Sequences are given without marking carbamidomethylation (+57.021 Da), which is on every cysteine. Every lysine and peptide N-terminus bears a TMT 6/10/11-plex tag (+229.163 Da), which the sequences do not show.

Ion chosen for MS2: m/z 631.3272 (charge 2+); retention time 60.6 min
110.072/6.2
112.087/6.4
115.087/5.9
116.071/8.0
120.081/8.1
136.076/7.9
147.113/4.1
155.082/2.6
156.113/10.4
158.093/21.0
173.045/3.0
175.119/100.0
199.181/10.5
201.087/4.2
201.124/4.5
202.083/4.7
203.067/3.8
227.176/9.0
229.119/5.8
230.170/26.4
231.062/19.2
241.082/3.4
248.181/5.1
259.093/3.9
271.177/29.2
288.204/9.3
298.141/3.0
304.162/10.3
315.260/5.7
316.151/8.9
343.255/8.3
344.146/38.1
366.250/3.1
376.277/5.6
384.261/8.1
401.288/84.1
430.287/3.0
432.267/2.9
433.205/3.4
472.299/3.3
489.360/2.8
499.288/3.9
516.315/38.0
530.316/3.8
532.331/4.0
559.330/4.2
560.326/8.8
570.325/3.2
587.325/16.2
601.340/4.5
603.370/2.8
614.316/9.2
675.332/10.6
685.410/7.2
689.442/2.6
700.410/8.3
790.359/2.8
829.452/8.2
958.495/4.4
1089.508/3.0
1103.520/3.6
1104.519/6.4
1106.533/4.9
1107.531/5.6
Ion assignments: imm. R-NH3 = 112.087 | y_1-NH3 = 158.093 | y_1 = 175.119 | whole tag = 230.170 | y_2 = 304.162 | a_1 = 315.260 | b_1 = 343.255 | y_3 = 433.205 | b_2 = 472.299 | a_3 = 559.330 | b_3 = 587.325 | y_5 = 675.332 | b_4 = 700.410 | y_6 = 790.359 | b_5 = 829.452 | b_6 = 958.495
First choice: IEDLEEER
Confidence in the match: 99%
Lower-ranked matches: none
Molecular formula: C50[13C]4H89N12[15N]O21; Mass error: -0.2 ppm; Bond coverage: 7 of 7; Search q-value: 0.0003; Source protein: Rho-associated protein kinase (Rok, Q9U779); Protein positions: 885-892; Order not fixed by the main ion series: none

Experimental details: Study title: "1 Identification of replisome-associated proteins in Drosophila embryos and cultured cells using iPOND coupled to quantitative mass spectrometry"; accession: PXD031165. The material is from Drosophila melanogaster. Experimental condition: extract: iPOND streptavidin pull-down of EdU-labelled nascent chromatin; multiplexed conditions: EdU pulse and thymidine chase replicates. The sample was digested using trypsin. Fragmentation used: HCD.